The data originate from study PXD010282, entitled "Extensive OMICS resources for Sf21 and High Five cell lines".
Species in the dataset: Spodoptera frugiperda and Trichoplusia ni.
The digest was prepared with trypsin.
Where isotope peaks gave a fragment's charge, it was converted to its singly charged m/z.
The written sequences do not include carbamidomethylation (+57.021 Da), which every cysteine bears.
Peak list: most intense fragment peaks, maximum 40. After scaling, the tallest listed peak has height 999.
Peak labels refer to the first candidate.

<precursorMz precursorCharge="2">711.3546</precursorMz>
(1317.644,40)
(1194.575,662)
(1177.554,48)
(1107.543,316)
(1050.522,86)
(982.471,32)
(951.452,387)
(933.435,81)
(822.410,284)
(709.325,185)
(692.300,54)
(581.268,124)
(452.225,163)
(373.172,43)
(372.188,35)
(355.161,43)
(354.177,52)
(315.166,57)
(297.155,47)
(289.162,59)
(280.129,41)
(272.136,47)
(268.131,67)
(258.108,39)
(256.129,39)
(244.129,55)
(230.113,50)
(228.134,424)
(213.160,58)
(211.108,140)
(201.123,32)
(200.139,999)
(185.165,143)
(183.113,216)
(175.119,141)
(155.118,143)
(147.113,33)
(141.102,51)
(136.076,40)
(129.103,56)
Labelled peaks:
175.119	y1 +R
289.162	y2 +N
452.225	y3 +Y
581.268	y4 +E
709.325	y5 +Q
822.410	y6 +L
951.452	y7 +E
1050.522	y8 +V
1107.543	y9 +G
1194.575	y10 +S
228.134	b2 +NL
315.166	b3 +S
372.188	b4 +G
272.136	y2-17
692.300	y5-17
933.435	y7-18
1177.554	y10-17
211.108	b2-17
297.155	b3-18
354.177	b4-18
355.161	b4-17
200.139	a2
183.113	internal-LS-18
201.123	internal-LS
230.113	internal-QE-28
244.129	internal-SGV
258.108	internal-QE
373.172	internal-SGVE
136.076	immonium Y
Call: NLSGVELQEYNR
Chance of being right: 99%
Lower-ranked matches: -
Modifications: none | Elemental formula: C60H96N18O22 | Calculated monoisotopic mass: 1420.6947 Da | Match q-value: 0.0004 | Precursor neutral mass: 1420.695 Da | Residues whose order the peaks leave open: N1-L2